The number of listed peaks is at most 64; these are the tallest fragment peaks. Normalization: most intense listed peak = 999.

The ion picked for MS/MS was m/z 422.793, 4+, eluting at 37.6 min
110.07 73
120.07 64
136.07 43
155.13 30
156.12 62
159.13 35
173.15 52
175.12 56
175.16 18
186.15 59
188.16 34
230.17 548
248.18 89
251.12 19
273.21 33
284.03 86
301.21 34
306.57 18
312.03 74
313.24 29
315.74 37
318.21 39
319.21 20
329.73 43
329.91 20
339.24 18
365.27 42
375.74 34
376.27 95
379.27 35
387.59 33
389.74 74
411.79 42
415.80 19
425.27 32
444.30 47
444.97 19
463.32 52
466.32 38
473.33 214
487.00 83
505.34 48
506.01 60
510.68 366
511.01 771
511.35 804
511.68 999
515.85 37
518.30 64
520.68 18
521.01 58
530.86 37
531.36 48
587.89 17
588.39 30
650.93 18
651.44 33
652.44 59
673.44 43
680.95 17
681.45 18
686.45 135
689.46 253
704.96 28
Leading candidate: (tmt)-AK(tmt)VTK(tmt)PK(tmt) [0.85]
Calculated mass: 1687.1532 Da | Cleavages seen: 6 of 6 | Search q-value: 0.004 | Observed mass: 1687.143 Da | Order not fixed by the main ion series: none
Annotation: 376.27 = y1, 473.33 = y2, 415.80 = y3^2+, 466.32 = y4^2+, 515.85 = y5^2+, 463.32 = y6^3+, 301.21 = b1, 329.73 = b2^2+, 379.27 = b3^2+, 273.21 = a1, 230.17 = whole tag

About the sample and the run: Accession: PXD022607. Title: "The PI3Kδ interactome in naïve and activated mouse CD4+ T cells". Species: Mus musculus. Digestion enzyme: trypsin. Measured on Q Exactive Plus (HCD).